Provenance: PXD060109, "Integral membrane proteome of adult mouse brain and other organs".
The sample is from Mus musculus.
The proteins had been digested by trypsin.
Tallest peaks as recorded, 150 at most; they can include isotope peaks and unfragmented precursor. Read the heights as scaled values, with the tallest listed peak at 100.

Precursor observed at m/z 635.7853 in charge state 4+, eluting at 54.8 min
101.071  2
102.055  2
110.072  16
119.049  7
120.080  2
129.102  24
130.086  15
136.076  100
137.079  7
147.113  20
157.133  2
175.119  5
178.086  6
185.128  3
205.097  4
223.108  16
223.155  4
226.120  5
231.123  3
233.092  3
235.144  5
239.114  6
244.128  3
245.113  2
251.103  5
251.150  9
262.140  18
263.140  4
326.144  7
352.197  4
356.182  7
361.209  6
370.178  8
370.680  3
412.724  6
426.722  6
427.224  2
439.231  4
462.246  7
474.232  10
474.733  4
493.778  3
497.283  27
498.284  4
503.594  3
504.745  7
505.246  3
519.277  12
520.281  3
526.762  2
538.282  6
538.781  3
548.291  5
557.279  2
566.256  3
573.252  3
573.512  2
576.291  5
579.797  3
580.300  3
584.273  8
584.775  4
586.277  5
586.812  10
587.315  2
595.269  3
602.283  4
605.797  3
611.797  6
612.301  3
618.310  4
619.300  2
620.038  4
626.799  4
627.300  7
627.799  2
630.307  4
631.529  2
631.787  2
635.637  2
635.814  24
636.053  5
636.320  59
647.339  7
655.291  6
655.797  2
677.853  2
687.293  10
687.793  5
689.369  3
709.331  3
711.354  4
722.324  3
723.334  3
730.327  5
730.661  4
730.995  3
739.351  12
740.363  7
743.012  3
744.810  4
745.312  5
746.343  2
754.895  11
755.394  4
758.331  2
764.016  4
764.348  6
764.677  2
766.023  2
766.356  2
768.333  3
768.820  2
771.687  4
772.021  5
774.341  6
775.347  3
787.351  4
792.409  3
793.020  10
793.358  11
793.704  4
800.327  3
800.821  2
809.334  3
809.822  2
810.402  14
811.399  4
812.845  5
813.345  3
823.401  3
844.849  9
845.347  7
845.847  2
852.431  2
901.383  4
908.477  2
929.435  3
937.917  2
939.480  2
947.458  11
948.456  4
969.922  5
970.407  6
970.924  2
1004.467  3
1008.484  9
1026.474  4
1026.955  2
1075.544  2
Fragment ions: 147.113 -> y1 +K | 262.140 -> y2 +D | 361.209 -> y3 +V | 519.277 -> y5 +GT | 647.339 -> y6 +Q | 810.402 -> y7 +Y | 947.458 -> y8 +H | 474.232 -> y8++ | 1075.544 -> y9 +K | 538.282 -> y9++ | 611.797 -> y10++ +M[Oxidation] | 687.293 -> y11++ +C[Trioxidation] | 744.810 -> y12++ +D | 809.334 -> y13++ +E | 844.849 -> y14++ +A | 901.383 -> y15++ +L | 969.922 -> y16++ +H | 1026.474 -> y17++ +L | 730.327 -> y18+++ +H | 764.016 -> y19+++ +T | 793.020 -> y20+++ +S | 251.103 -> b2 +YS | 245.113 -> b4++ +TH | 602.283 -> b5 +L | 739.351 -> b6 +H | 370.178 -> b6++ | 852.431 -> b7 +L | 426.722 -> b7++ | 462.246 -> b8++ +A | 526.762 -> b9++ +E | 584.273 -> b10++ +D | 129.102 -> y1-H2O | 130.086 -> y1-NH3 | 244.128 -> y2-H2O | 630.307 -> y6-NH3 | 929.435 -> y8-H2O | 579.797 -> y10-CH4SO++ | 655.291 -> y11-CH4SO++ | 800.327 -> y13-H2O++ | 812.845 -> y14-CH4SO++ | 937.917 -> y16-CH4SO++ | 233.092 -> b2-H2O | 223.108 -> a2 | 711.354 -> a6 | 631.529 -> precursor-NH3++++ | 157.133 -> int. LA-CO | 185.128 -> int. LA | 223.155 -> int. HL-CO | 239.114 -> int. TH | 251.150 -> int. HL | 326.144 -> int. STH | 352.197 -> int. THL | 439.231 -> int. STHL | 557.279 -> int. KHYQ | 101.071 -> Q immonium | 102.055 -> E immonium | 110.072 -> H immonium | 136.076 -> Y immonium | 137.079 -> Y immonium M+1 | 370.680 -> b6++ M+1 | 427.224 -> b7++ M+1 | 474.733 -> y8++ M+1 | 520.281 -> y5 M+1 | 538.781 -> y9++ M+1 | 580.300 -> y10-CH4SO++ M+1 | 584.775 -> b10++ M+1 | 612.301 -> y10++ M+1 | 655.797 -> y11-CH4SO++ M+1 | 687.793 -> y11++ M+1 | 730.661 -> y18+++ M+1 | 730.995 -> y18+++ M+2 | 745.312 -> y12++ M+1 | 764.348 -> y19+++ M+1 | 764.677 -> y19+++ M+2 | 793.358 -> y20+++ M+1 | 800.821 -> y13-H2O++ M+1 | 811.399 -> y7 M+1 | 813.345 -> y14-CH4SO++ M+1 | 845.347 -> y14++ M+1 | 845.847 -> y14++ M+2 | 948.456 -> y8 M+1
Matches:
1. YSTHLHLAEDC[Trioxidation]M[Oxidation]KHYQGTVDK 0.90
Mods: trioxidation on C11 and oxidation on M12; Chemical formula: C107H162N30O38S2; Theoretical neutral mass: 2539.1108 Da; Precursor mass error: +0.5 ppm; Explained intensity: 61%; Backbone bonds with an ion: 19 of 20; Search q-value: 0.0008; Protein match: Syntaxin-binding protein 1 (Stxbp1, O08599); Observed mass: 2539.112 Da; Order not shown by the fragments: G17-T18